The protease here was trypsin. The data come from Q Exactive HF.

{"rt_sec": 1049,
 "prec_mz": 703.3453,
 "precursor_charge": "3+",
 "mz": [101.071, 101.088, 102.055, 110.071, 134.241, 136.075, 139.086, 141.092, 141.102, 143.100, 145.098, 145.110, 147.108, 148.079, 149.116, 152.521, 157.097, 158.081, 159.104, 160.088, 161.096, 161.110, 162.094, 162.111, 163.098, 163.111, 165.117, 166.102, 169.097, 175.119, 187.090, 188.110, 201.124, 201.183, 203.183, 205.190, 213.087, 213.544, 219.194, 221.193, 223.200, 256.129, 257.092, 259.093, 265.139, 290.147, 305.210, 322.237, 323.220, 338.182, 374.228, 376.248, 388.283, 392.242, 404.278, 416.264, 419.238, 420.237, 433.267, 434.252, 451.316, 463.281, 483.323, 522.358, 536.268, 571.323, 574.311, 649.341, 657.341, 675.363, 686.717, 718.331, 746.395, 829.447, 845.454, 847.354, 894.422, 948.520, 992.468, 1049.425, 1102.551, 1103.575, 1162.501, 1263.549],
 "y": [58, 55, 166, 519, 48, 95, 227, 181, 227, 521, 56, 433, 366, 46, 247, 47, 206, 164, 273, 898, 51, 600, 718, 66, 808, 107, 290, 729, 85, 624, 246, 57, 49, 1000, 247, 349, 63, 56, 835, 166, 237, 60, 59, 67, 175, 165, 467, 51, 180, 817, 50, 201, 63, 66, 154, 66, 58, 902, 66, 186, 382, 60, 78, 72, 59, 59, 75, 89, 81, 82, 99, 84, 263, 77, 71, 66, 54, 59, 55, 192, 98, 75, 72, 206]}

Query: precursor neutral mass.
2107.014 Da, from (m/z − 1.00728) × 3.

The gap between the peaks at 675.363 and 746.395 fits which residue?
They sit 71.032 apart, and that matches alanine (A) (residue mass 71.037).

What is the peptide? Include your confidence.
{"(+304.21)-DPGTAVTLSDEHQDYR": "99%"}

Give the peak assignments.
- 101.071: Q immonium
- 102.055: E immonium
- 110.071: H immonium
- 136.075: Y immonium
- 175.119: y1+
- 256.129: int. PGT
- 305.210: intact tag
- 338.182: y2+
- 392.242: a1+
- 420.237: b1+
- 574.311: b3+
- 657.341: b4-H2O+
- 675.363: b4+
- 718.331: y5+
- 746.395: b5+
- 845.454: b6+
- 847.354: y6+
- 1049.425: y8+
- 1162.501: y9+
- 1263.549: y10+

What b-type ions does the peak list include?
b1, b3, b4, b5 and b6.

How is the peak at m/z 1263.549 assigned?
At m/z 1263.549: y10+, corresponding to the last 10 residues (TLSDEHQDYR), charge 1+.